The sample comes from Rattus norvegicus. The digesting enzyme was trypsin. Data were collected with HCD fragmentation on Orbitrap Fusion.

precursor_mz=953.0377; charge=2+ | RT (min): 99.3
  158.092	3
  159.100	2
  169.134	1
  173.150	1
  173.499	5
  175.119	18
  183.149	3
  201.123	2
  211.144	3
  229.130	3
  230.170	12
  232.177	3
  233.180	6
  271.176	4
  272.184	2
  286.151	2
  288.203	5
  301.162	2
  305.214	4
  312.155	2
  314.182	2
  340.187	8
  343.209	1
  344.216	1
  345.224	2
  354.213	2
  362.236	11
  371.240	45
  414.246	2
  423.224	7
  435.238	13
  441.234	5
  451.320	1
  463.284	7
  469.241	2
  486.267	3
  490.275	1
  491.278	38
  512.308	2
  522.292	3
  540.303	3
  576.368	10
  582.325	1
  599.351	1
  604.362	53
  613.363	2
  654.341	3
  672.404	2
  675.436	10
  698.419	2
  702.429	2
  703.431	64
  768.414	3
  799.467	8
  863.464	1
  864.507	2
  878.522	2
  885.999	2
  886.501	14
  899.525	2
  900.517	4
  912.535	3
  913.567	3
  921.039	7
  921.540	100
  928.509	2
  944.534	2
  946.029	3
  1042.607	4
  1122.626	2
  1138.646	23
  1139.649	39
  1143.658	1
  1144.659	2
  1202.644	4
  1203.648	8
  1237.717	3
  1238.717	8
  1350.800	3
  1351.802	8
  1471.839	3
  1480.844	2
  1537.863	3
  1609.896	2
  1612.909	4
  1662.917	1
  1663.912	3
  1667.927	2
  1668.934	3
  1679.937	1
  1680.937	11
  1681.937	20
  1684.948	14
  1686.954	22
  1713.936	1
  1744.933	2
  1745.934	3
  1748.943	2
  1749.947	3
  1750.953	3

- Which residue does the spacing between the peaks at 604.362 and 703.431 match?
  The observed gap, 99.069, agrees with the residue mass of valine (V), 99.068.

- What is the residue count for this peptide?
  Its length is 14 residues.

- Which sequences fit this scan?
  [TMTpro]-GELVPLETVLDM[Oxidation]LR (near certain, 99%)

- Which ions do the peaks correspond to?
  703.431 b(4)+, 604.362 b(3)+, 371.240 y(3)-CH4SO+, 491.278 b(2)+, 1138.646 y(10)-CH4SO+, 175.119 y(1)+, 435.238 y(3)+, 362.236 b(1)+, 675.436 a(4)+, 576.368 a(3)+, 340.187 internal PLE, 799.467 y(7)-CH4SO+, 921.039 prec-CH4SO++, 463.284 a(2)+, 288.203 y(2)+, 441.234 internal PLET, 305.214 cleaved tag, 1202.644 y(10)+, 1042.607 b(7)+, 271.176 y(2)-NH3+, 1237.717 y(11)-CH4SO+, 158.092 y(1)-NH3+, 486.267 y(4)-CH4SO+, 913.567 b(6)+, 1350.800 y(12)-CH4SO+, 540.303 internal PLETV, 698.419 y(6)-CH4SO+, 928.509 y(8)-CH4SO+, 599.351 y(5)-CH4SO+, 863.464 y(7)+, 1143.658 b(8)+

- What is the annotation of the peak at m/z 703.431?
  The m/z 703.431 peak is b(4)+, meaning the first 4 residues (GELV), charge 1+.

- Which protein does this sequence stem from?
  Adenylate kinase isoenzyme 1 (Ak1, P39069), residues 64 to 77 (not unique: other genes encoding it, 1).

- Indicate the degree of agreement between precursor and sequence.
  Error -0.3 ppm vs. calculated m/z 953.0379.